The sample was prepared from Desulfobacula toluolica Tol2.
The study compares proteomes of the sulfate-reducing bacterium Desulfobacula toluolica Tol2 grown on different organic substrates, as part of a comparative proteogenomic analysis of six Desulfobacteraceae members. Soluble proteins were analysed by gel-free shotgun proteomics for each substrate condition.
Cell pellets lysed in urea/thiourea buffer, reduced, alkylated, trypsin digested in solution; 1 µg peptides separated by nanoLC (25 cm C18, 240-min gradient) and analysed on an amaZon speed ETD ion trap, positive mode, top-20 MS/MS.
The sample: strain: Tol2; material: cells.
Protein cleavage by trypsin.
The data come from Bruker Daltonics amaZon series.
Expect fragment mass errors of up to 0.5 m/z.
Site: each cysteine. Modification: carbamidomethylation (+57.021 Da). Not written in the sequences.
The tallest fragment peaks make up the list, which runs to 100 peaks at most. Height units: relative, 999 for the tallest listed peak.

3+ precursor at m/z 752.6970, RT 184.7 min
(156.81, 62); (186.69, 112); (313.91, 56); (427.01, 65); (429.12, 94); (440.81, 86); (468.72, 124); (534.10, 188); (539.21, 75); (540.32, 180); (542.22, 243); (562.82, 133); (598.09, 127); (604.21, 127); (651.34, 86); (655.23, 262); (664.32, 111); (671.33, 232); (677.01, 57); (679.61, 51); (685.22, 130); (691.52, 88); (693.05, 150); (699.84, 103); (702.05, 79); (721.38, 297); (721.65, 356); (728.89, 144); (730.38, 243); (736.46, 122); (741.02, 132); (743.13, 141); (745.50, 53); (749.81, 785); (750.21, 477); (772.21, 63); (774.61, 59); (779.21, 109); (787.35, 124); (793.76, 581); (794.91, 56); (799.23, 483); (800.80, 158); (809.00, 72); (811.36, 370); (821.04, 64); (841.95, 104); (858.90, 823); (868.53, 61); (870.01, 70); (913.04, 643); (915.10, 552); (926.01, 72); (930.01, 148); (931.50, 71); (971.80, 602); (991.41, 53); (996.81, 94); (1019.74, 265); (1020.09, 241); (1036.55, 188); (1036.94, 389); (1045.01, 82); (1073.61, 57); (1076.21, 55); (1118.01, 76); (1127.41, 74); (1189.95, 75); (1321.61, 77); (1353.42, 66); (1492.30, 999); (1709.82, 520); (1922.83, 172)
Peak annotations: 468.72 [y7++] | 598.09 [y9++] | 728.89 [y11++] | 793.76 [y12++] | 858.90 [y13++] | 915.10 [y14++] | 971.80 [y15++] | 1036.94 [y16++] | 691.52 [y16+++] | 313.91 [b3] | 427.01 [b4] | 540.32 [b5] | 671.33 [b6] | 991.41 [b16++]
Potential peptides:
1. ALEILMENFQMFREDLEK: 0.99
PTMs: none
Chemical formula: C100H158N24O31S2
Calculated monoisotopic mass: 2255.0966 Da
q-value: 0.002
From protein: AprA: adenylylsulfate reductase, alpha subunit (aprA, K0ND09)